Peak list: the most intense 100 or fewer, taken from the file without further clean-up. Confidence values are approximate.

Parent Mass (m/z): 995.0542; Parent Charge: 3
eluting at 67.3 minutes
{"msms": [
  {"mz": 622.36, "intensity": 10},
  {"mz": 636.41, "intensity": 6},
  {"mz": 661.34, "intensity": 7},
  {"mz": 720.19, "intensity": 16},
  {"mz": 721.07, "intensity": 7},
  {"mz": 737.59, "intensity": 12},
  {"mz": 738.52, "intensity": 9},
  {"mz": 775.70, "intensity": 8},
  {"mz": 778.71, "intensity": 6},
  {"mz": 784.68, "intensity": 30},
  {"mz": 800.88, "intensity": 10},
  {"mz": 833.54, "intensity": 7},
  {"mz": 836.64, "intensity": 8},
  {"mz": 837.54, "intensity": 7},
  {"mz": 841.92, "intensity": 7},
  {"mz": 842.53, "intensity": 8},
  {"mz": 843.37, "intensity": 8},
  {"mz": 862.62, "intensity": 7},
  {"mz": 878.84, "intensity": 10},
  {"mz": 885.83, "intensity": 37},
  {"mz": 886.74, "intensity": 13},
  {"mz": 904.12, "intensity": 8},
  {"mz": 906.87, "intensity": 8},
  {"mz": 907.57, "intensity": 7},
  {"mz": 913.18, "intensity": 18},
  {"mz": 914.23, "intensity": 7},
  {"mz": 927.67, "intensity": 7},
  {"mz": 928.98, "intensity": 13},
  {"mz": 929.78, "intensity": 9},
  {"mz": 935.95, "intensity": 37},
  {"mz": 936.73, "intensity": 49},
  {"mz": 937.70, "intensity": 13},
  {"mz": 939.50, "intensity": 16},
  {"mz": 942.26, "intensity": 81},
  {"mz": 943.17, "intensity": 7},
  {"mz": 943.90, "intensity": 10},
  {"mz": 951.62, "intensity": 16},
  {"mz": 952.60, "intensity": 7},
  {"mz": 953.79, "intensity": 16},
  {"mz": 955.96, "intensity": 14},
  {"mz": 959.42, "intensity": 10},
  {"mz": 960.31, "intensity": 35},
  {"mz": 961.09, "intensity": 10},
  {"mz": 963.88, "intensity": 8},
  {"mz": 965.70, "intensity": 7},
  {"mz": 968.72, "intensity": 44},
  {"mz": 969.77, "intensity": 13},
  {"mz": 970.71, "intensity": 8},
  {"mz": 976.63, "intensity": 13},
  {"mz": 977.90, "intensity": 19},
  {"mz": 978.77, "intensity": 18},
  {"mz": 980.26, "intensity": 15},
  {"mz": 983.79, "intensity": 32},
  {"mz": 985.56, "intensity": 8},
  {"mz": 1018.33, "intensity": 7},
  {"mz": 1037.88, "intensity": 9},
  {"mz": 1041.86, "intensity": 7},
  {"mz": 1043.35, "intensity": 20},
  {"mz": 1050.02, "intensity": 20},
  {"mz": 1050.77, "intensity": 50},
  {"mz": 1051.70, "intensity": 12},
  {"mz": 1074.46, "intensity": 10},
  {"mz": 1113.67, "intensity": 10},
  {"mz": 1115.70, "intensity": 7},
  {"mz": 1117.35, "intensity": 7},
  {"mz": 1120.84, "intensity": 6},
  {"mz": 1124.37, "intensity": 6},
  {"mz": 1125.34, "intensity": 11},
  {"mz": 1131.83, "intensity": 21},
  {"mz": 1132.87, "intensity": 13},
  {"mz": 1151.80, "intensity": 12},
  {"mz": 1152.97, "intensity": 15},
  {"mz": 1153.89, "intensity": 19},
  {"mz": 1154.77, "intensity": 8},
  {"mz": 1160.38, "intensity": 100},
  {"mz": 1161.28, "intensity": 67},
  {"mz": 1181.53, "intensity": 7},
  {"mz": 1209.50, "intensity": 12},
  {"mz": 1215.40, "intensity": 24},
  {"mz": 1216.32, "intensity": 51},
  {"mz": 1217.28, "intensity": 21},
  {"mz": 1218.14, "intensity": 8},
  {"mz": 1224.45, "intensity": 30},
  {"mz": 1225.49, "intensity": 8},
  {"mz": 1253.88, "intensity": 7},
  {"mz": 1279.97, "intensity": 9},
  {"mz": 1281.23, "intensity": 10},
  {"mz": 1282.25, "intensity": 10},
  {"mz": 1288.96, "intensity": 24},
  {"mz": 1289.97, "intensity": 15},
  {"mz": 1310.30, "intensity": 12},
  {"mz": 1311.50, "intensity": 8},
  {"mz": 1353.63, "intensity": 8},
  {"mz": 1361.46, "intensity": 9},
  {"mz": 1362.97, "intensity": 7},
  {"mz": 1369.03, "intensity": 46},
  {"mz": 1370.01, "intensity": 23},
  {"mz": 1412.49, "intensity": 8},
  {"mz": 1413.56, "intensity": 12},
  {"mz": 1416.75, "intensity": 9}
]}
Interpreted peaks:
* 622.36 = y5
* 784.68 = y13²⁺
* 841.92 = y14²⁺ +D
* 885.83 = y15²⁺ +S
* 935.95 = y16²⁺ +T
* 985.56 = y17²⁺ +V
* 1050.02 = y18²⁺ +E
* 1131.83 = y19²⁺ +Y
* 1160.38 = y20²⁺ +G
* 1224.45 = y21²⁺ +Q
* 1369.03 = y23²⁺ +C[Carbamidomethyl]E
* 1074.46 = b18²⁺
* 1181.53 = b20²⁺ +VD
* 1361.46 = b23²⁺ +EC[Carbamidomethyl]A
* 720.19 = y12²⁺ or y6-NH3
Top candidate: C[Carbamidomethyl]SC[Carbamidomethyl]EQGYEVTSDEKGC[Propionamide]QDVDEC[Carbamidomethyl]ASR
Reliability: 0.70
Other possibilities: anything else (0.30)

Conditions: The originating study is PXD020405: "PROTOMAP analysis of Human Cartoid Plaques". Species of origin: Homo sapiens. Sample details: material: carotid atherosclerotic plaque tissue; clinical group: carotid atherosclerosis; method: SDS-PAGE in-gel tryptic digest, label-free LC-MS/MS; fraction: gel band 1. The protease here was trypsin. These are CID spectra. The fragment scans are low resolution (about ±0.5 m/z).